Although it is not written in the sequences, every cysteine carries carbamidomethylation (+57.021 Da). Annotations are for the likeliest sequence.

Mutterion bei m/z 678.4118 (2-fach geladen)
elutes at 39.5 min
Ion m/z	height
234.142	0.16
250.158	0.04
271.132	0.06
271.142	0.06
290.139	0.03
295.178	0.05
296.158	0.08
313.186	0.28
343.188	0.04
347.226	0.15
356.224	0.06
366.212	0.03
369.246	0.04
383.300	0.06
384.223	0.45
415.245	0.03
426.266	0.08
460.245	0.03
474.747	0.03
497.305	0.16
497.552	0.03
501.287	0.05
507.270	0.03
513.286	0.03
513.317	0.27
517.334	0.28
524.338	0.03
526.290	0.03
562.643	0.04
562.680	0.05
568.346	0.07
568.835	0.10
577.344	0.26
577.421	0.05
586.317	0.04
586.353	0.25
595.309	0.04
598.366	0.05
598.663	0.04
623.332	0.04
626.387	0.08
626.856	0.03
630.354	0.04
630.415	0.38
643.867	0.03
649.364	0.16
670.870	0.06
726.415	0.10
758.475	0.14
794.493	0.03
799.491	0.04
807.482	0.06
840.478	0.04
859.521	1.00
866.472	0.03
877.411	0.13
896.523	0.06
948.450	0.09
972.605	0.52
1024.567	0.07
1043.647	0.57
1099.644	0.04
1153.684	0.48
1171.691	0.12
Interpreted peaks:
y2 234.142
y3 347.226
y5 517.334
y6 630.415
y7 758.475
y8 859.521
y9 972.605
y10 1043.647
y11 1171.691
y11(2+) 586.353
b3 313.186
b4 384.223
b5 497.305
b7 726.415
b9 896.523
y10-H2O(2+) 513.317
y11-H2O 1153.684
y11-H2O(2+) 577.344
b3-H2O 295.178
b3-NH3 296.158
b4-H2O 366.212
Leading candidate: IAQAITQIGLISK
ID confidence: 0.99
Chemical formula: C61H110N16O18
Calculated monoisotopic mass: 1354.8184 Da
Precursor error: -6.9 ppm
Bond coverage: 10 of 12
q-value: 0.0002
Taxon: Caulobacter vibrioides
Peptide ends: one end was not made by the enzyme

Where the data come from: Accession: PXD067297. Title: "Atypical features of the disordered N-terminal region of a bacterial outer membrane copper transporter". Taxonomy: Caulobacter vibrioides NA1000. Digest: trypsin. Recorded on timsTOF Pro.